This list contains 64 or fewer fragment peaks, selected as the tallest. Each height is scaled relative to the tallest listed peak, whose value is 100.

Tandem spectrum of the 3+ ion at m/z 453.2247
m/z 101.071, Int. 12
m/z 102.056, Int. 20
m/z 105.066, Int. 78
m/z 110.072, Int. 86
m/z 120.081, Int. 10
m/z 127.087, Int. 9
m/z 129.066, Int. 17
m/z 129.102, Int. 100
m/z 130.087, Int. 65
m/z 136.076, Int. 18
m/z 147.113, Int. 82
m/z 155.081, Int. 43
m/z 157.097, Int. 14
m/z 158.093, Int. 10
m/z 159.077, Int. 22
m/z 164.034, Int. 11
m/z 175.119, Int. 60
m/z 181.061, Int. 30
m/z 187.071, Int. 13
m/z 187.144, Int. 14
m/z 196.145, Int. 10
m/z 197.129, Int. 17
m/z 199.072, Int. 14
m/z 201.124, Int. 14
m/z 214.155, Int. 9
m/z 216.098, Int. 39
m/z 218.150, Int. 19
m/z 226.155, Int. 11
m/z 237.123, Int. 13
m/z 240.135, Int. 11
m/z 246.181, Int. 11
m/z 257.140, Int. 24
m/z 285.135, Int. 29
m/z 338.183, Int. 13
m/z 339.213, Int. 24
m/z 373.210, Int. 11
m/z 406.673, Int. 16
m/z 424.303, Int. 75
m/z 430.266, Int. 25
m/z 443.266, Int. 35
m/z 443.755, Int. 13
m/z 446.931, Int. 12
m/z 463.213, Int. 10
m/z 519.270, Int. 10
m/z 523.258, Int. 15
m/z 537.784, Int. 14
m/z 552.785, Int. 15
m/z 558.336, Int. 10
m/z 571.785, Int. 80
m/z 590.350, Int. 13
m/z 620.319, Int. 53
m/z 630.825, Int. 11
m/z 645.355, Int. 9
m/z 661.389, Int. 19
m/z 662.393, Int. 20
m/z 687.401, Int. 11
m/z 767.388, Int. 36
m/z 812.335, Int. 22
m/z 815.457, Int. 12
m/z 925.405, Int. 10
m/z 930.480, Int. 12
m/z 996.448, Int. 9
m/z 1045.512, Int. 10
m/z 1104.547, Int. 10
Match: SQPGPC(+57.02)RDEIAK - very likely
Formula: C55H92N18O20S
Monoisotopic mass: 1356.6456 Da
Mass error: +4.9 ppm
Explained intensity: 30%
Backbone bonds with an ion: 4 of 11
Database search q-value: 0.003
Protein: A-kinase anchor protein 1, mitochondrial (Akap1, O08715)
Position in protein: 115-126
Taxon: Mus musculus
Stretches of unproven order: S1-Q2, G4-I10
Identified fragments:
m/z 129.10: y1-H2O
m/z 147.11: y1
m/z 571.79: y10++
m/z 130.09: y1-NH3
m/z 216.10: b2
m/z 102.06: E immonium
m/z 218.15: y2
m/z 523.26: y9++
m/z 199.07: b2-NH3
m/z 201.12: y2-NH3
m/z 101.07: Q immonium
m/z 1045.51: y9

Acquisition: The specimen is from Mus musculus. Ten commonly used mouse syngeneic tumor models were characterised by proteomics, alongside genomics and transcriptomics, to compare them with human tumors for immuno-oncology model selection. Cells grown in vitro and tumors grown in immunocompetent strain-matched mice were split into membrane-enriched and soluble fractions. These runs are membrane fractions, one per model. Sample conditions: strain: LLCsr; tumor type: lung cancer; extract: membrane-enriched fraction. The proteins were cleaved with trypsin. Spectra were recorded on Q Exactive using HCD fragmentation.